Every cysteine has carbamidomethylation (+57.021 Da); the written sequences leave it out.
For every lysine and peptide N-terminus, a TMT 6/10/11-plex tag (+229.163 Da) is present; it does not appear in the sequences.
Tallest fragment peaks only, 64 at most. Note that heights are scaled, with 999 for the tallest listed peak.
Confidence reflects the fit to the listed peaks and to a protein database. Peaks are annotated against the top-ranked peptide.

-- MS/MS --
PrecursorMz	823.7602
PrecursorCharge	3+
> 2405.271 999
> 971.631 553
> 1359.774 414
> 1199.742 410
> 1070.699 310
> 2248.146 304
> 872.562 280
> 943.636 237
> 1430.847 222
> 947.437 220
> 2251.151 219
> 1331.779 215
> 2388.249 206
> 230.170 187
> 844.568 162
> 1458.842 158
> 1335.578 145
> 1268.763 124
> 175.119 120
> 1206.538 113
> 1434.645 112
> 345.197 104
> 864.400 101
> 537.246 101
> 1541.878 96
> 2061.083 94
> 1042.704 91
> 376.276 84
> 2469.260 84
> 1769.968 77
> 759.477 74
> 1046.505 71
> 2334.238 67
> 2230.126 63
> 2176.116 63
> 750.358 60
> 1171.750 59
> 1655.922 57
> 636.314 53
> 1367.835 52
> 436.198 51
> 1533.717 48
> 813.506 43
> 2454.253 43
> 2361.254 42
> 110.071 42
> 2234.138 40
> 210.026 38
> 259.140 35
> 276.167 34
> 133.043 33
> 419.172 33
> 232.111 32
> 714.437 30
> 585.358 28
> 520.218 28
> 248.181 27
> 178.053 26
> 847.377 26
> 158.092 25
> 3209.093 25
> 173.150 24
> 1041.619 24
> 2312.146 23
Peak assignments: y(1)+ at 175.119; y(2)+ at 276.167; y(3)+ at 436.198; y(4)+ at 537.246; y(5)+ at 636.314; y(6)+ at 750.358; y(7)+ at 864.400; b(1)+ at 345.197; b(3)+ at 759.477; b(4)+ at 872.562; b(5)+ at 971.631; b(6)+ at 1070.699; b(7)+ at 1199.742; b(8)+ at 1359.774; b(9)+ at 1458.842; y(1)-NH3+ at 158.092; y(2)-NH3+ at 259.140; y(3)-NH3+ at 419.172; y(4)-NH3+ at 520.218; y(7)-NH3+ at 847.377; y(8)-CH4SO+ at 947.437; y(9)-CH4SO+ at 1046.505; y(10)-CH4SO+ at 1206.538; y(11)-CH4SO+ at 1335.578; y(12)-CH4SO+ at 1434.645; y(13)-CH4SO+ at 1533.717; y(16)-CH4SO+ at 2061.083; b(10)-CH4SO+ at 1541.878; b(11)-CH4SO+ at 1655.922; b(12)-CH4SO+ at 1769.968; b(15)-H2O+ at 2176.116; a(4)+ at 844.568; a(5)+ at 943.636; a(6)+ at 1042.704; a(7)+ at 1171.750; a(8)+ at 1331.779; a(9)+ at 1430.847; precursor+ at 2469.260; Imm-C(cam) at 133.043; whole tag at 230.170
Best hit: DGKLVVECVM[Oxidation]NNVTCTR 99%
Calculated monoisotopic mass: 2468.2591 Da
Intensity explained: 67%
Organism: Homo sapiens
Order not fixed by the main ion series: G2-K3

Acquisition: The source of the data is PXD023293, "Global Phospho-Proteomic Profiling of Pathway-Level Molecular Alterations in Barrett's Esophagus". Organism of origin: Homo sapiens. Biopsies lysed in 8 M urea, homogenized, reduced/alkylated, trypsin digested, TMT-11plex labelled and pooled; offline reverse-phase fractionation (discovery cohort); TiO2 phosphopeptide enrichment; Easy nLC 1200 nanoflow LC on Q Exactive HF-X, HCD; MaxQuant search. Sample conditions: material: esophageal biopsy; multiplexed: Barrett's esophagus, paired adjacent normal and non-Barrett's control biopsies. Protein digestion was performed with trypsin. For these measurements the instrument was Q Exactive HF-X. Fragments with a clear isotope pattern were recalculated as singly charged ions.